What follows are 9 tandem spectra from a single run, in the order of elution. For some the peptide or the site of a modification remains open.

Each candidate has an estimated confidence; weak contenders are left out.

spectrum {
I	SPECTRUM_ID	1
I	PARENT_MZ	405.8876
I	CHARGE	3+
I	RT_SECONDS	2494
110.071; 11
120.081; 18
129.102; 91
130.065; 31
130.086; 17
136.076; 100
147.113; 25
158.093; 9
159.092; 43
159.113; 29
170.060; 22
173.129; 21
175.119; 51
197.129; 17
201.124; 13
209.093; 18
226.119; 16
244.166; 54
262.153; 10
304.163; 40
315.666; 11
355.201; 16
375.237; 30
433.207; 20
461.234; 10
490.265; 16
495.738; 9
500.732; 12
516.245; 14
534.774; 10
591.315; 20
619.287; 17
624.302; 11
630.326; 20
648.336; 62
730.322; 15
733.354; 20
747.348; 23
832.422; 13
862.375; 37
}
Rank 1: KLTGGSNWQPK
Match confidence: 60%
Alternative assignments: none in contention
Assignments: 129.102 = y1-H2O+; 130.086 = y1-NH3+; 147.113 = y1+; 159.092 = imm. W; 244.166 = y2+; 355.201 = y3-NH3+

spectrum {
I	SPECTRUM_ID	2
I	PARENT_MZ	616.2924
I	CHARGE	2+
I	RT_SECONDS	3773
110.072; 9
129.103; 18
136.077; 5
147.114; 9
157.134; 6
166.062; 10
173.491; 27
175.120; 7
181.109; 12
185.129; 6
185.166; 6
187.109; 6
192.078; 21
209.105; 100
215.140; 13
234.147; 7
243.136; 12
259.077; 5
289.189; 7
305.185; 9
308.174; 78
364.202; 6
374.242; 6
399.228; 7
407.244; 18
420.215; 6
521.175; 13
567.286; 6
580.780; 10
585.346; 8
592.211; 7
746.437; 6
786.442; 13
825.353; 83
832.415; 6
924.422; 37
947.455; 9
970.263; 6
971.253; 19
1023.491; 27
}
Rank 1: AHVVPC(cm)FDASK
Match confidence: 99%
Alternative assignments: none in contention
Assignments: 110.072 = imm. H; 129.103 = y1-H2O+; 147.114 = y1+; 181.109 = a2+; 209.105 = b2+; 234.147 = y2+; 259.077 = int PC(cm); 305.185 = y3+; 308.174 = b3+; 407.244 = b4+; 420.215 = y4+; 521.175 = int PC(cm)FD; 567.286 = y5+; 580.780 = y10++; 592.211 = int PC(cm)FDA; 825.353 = y7+; 924.422 = y8+; 1023.491 = y9+

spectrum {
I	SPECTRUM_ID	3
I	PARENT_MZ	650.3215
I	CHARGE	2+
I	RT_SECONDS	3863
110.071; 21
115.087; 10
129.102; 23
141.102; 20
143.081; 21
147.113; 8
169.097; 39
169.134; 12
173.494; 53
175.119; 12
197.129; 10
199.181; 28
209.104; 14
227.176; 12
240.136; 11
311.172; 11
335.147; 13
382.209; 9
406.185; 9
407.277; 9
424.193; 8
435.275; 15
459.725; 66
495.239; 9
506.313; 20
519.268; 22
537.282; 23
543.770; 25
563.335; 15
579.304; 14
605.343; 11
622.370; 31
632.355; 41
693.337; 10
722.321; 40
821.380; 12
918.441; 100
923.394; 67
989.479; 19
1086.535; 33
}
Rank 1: AAAPAPVSEAVC(cm)R
Match confidence: 99%
Alternative assignments: none in contention
Assignments: 115.087 = a2+; 143.081 = b2+; 175.119 = y1+; 240.136 = int AAP; 311.172 = b4+; 382.209 = b5+; 459.725 = y8++; 495.239 = y9++; 543.770 = y10++; 722.321 = y6+; 821.380 = y7+; 918.441 = y8+; 989.479 = y9+; 1086.535 = y10+

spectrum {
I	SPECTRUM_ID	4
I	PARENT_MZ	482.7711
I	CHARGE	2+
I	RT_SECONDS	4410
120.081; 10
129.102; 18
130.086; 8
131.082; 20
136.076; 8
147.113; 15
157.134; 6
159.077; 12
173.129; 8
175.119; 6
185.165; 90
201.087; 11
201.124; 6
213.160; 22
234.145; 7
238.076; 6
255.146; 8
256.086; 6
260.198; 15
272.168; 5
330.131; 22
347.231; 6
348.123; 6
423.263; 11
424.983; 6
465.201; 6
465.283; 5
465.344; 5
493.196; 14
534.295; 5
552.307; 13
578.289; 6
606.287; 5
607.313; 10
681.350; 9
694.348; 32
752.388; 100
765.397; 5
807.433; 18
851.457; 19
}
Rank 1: LVAEEYLK
Match confidence: 99%
Alternative assignments: none in contention
Assignments: 129.102 = y1-H2O+; 130.086 = y1-NH3+; 136.076 = imm. Y; 147.113 = y1+; 185.165 = a2+; 201.087 = int AE; 213.160 = b2+; 260.198 = y2+; 330.131 = int AEE; 423.263 = y3+; 493.196 = int AEEY; 534.295 = y4-H2O+; 552.307 = y4+; 681.350 = y5+; 752.388 = y6+; 851.457 = y7+

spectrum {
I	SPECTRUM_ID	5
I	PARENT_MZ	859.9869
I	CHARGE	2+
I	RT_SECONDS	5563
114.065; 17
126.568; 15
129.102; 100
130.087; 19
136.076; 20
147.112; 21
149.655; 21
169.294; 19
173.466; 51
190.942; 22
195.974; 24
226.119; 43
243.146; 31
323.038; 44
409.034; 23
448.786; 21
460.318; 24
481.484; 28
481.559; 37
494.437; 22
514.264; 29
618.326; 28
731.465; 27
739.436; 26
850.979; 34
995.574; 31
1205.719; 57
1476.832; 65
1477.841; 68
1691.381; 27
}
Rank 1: KNPSSPLYTTLGVITK
Match confidence: 90%
Alternative assignments: none in contention
Assignments: 129.102 = y1-H2O+; 130.087 = y1-NH3+; 136.076 = imm. Y; 147.112 = y1+; 226.119 = b2-NH3+; 243.146 = b2+; 460.318 = y4+; 514.264 = b5+; 731.465 = y7+; 850.979 = parent-H2O++; 995.574 = y9+; 1205.719 = y11+; 1476.832 = y14+; 1477.841 = y14+ iso1

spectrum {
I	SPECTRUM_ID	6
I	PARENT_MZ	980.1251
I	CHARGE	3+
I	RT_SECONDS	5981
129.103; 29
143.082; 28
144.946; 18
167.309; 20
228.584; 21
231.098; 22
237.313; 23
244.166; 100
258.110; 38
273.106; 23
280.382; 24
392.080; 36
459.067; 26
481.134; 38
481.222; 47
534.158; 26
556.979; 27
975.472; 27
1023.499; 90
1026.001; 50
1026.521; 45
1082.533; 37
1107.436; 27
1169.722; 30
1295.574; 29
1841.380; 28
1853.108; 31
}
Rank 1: AADC(cm)DLQITNAQTKEEYTDDNALIPK
Match confidence: 90%
Alternative assignments: none in contention
Assignments: 129.103 = y1-H2O+; 143.082 = b2+; 244.166 = y2+; 258.110 = b3+; 534.158 = b5+; 975.472 = y17++; 1026.001 = y18++; 1082.533 = y19++

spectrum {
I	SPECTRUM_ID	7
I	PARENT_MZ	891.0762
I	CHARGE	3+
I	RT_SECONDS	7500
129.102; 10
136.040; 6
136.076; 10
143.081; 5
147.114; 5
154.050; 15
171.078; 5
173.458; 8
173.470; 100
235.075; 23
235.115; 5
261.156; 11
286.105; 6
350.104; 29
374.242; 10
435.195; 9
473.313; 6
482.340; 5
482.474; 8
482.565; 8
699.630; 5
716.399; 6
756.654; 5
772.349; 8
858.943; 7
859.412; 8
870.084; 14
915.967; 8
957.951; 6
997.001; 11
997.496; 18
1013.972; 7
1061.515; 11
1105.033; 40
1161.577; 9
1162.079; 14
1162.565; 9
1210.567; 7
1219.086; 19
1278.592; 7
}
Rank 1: SM(ox)DLSEYIIRGDDEEWNEVLNK
Match confidence: 90%
Alternative assignments: none in contention
Assignments: 129.102 = y1-H2O+; 136.076 = imm. Y; 147.114 = y1+; 171.078 = b2-CH4SO+; 235.075 = b2+; 261.156 = y2+; 286.105 = b3-CH4SO+; 350.104 = b3+; 374.242 = y3+; 473.313 = y4+; 716.399 = y6+; 997.001 = y16++; 997.496 = y16++ iso1; 1061.515 = y17++; 1105.033 = y18++; 1161.577 = y19++; 1162.079 = y19++ iso1; 1210.567 = y20-NH3++; 1219.086 = y20++

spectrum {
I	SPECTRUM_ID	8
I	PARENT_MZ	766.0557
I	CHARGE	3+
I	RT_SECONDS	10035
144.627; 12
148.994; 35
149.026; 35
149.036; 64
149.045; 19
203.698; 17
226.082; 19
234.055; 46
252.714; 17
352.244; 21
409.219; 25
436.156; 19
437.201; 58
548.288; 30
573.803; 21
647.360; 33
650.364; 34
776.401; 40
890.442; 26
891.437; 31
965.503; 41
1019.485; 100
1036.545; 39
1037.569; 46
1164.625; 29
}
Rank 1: (pyro)-QSVHIVENEIQASIDQIFSR
Match confidence: 90%
Alternative assignments: none in contention
Assignments: 409.219 = y3+; 548.288 = b5+; 573.803 = y10-H2O++; 647.360 = b6+; 650.364 = y5+; 776.401 = b7+; 890.442 = b8+; 965.503 = y8+; 1019.485 = b9+; 1036.545 = y9+; 1164.625 = y10+

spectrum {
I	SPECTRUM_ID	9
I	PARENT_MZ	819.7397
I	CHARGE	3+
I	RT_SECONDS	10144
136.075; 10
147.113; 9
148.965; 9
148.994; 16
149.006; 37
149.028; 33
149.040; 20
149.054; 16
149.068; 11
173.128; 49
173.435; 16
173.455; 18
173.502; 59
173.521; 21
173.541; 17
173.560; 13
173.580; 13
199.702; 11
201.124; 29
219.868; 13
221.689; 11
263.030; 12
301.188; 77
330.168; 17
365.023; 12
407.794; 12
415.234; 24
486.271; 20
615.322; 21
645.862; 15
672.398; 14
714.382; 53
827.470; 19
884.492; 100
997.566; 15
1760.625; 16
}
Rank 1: SIEWDLEDLEETIGIVEANPGK
Match confidence: 90%
Alternative assignments: none in contention
Assignments: 147.113 = y1+; 173.128 = a2+; 201.124 = b2+; 301.188 = y3+; 330.168 = b3+; 415.234 = y4+; 486.271 = y5+; 615.322 = y6+; 714.382 = y7+; 827.470 = y8+; 884.492 = y9+; 997.566 = y10+

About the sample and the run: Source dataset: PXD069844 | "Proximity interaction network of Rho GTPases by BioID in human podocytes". Taxon: Homo sapiens. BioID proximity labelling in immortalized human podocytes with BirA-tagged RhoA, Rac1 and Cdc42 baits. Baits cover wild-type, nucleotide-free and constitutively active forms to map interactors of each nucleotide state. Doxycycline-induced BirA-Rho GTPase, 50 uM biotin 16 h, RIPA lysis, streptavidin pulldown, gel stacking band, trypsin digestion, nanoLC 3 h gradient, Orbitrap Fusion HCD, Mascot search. Sample details: material: immortalized podocytes, streptavidin pulldown; treatment: BioID bait Cdc42; genotype: wild type. Protease: trypsin. Instrument: Orbitrap Fusion.